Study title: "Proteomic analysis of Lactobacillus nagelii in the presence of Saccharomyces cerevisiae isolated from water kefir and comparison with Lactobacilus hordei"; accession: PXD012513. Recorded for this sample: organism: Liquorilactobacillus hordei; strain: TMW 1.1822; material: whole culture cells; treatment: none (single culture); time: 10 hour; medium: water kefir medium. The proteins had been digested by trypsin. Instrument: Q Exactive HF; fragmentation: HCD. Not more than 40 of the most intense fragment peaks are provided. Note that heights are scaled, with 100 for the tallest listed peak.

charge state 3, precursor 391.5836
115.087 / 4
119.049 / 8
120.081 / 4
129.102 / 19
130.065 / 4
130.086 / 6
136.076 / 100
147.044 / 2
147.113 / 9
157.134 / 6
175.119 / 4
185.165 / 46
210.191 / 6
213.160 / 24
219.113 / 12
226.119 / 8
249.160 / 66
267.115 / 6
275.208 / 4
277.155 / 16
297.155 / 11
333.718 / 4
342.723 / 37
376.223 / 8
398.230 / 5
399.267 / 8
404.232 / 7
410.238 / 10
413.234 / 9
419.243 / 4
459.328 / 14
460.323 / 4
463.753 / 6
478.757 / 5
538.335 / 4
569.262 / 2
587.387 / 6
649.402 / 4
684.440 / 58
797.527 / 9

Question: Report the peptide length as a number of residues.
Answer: The peptide has 10 residues.

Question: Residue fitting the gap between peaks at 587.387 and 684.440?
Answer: Observed difference: 97.053. Matching residue: proline (P). Residue mass: 97.053.

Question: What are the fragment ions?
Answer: 147.11: y(1) +K, 275.21: y(2) +K, 459.33: y(4) +AL, 587.39: y(5) +Q, 684.44: y(6) +P, 342.72: y(6)++, 797.53: y(7) +L, 399.27: y(7)++, 277.16: b(2) +YI, 376.22: b(3) +V, 129.10: y(1)-H2O, 130.09: y(1)-NH3, 249.16: a(2), 185.17: IV-CO internal, 213.16: IV internal, 226.12: PQ internal, 297.16: PQA internal, 410.24: LPQA internal, 538.34: PQALK internal, 136.08: Y immonium

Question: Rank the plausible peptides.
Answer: YIVLPQALKK
Assignment confidence: 0.99